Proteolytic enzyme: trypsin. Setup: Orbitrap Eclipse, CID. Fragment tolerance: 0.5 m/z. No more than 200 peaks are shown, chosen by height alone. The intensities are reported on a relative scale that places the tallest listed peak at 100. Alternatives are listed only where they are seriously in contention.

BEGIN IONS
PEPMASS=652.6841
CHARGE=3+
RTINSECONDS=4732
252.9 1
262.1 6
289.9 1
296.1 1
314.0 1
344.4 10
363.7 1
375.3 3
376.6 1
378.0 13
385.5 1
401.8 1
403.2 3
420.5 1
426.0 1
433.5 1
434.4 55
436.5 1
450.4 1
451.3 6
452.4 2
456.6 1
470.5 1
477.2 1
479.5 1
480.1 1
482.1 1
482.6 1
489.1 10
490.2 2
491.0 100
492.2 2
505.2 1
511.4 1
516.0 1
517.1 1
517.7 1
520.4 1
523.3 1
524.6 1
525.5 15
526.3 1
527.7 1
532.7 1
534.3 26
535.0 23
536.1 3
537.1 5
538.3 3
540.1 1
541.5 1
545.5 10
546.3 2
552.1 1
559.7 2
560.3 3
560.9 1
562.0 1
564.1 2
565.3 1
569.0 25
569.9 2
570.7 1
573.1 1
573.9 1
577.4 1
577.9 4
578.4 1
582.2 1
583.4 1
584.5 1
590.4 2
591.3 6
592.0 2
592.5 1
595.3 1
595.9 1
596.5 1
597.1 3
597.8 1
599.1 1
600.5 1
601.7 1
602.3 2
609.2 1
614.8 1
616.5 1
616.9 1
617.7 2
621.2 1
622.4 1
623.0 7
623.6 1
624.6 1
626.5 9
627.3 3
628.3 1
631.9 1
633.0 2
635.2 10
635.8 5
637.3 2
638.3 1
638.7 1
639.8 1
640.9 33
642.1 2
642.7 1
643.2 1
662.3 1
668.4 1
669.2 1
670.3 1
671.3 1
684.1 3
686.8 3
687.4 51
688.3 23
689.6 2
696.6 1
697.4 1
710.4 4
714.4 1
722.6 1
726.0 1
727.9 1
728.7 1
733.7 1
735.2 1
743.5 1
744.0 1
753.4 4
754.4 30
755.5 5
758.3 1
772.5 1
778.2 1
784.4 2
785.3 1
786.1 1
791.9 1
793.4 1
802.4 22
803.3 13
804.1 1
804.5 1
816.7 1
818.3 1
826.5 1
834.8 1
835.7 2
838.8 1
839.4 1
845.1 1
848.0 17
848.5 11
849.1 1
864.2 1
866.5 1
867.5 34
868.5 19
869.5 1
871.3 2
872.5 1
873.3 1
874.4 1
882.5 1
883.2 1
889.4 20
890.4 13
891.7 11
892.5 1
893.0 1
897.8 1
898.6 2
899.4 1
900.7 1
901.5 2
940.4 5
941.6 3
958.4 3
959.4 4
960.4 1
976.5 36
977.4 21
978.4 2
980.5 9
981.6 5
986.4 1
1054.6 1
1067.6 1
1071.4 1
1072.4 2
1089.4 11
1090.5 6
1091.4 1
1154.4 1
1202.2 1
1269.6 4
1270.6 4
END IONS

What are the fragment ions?
* 262.1 = y2
* 375.3 = y3
* 687.4 = y6
* 344.4 = y6²⁺
* 802.4 = y7
* 889.4 = y8
* 976.5 = y9
* 1089.4 = y10
* 545.5 = y10²⁺
* 591.3 = b3
* 754.4 = b4
* 378.0 = b4²⁺
* 867.5 = b5
* 434.4 = b5²⁺
* 980.5 = b6
* 491.0 = b6²⁺
* 534.3 = b7²⁺
* 577.9 = b8²⁺
* 1269.6 = b9
* 635.2 = b9²⁺
* 848.0 = b13²⁺
* 891.7 = b14²⁺
* 959.4 = y9-NH3
* 525.5 = b7-H2O²⁺
* 569.0 = b8-H2O²⁺
* 626.5 = b9-H2O²⁺
* 489.1 = y9²⁺ or y4
* 688.3 = y6 isotope
* 755.5 = b4 isotope
* 803.3 = y7 isotope
* 868.5 = b5 isotope
* 890.4 = y8 isotope
* 960.4 = y9-NH3 isotope
* 977.4 = y9 isotope
* 981.6 = b6 isotope
* 1090.5 = y10 isotope
* 1270.6 = b9 isotope

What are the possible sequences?
[TMTpro]-TANYLISSDPTNLSR - 99%

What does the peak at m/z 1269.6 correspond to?
Ion: b9. m/z: 1269.6. Corresponds to the first 9 residues (TANYLISSD), charge 1+.

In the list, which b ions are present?
b3, b4, b5, b6, b7, b8, b9, b13 and b14.

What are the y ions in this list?
y2, y3, y6, y7, y8, y9 and y10.